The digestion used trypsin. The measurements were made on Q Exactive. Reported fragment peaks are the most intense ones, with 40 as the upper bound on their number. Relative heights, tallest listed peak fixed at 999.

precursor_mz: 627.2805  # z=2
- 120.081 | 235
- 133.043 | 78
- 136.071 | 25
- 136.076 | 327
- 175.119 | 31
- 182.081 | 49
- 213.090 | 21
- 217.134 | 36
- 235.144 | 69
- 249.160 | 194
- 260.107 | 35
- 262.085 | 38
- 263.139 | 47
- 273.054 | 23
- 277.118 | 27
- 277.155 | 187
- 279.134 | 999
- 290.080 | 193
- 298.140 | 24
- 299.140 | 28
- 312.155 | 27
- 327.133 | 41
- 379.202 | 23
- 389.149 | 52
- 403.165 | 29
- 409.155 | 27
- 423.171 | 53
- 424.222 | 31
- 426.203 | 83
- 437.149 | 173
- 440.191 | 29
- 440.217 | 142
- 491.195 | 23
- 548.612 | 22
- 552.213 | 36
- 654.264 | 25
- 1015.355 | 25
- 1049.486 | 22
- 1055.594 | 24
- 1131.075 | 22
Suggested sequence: LYYVC[Carbamidomethyl]EFPY, 0.99
PTMs: carbamidomethylation on C5 | Elemental formula: C62H80N10O16S | Error: -0.8 ppm | Matched intensity: 86% | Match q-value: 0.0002
Labelled peaks: imm. F = 120.081, imm. C(cam) = 133.043, imm. Y = 136.076, y1 = 182.081, YV-CO internal = 235.144, a2 = 249.160, VC[Carbamidomethyl] internal = 260.107, C[Carbamidomethyl]E-CO internal = 262.085, YV internal = 263.139, EF internal = 277.118, b2 = 277.155, y2 = 279.134, C[Carbamidomethyl]E internal = 290.080, YY-CO internal = 299.140, YY internal = 327.133, VC[Carbamidomethyl]E internal = 389.149, YVC[Carbamidomethyl] internal = 423.171, y3 = 426.203, C[Carbamidomethyl]EF internal = 437.149, b3 = 440.217, YVC[Carbamidomethyl]E internal = 552.213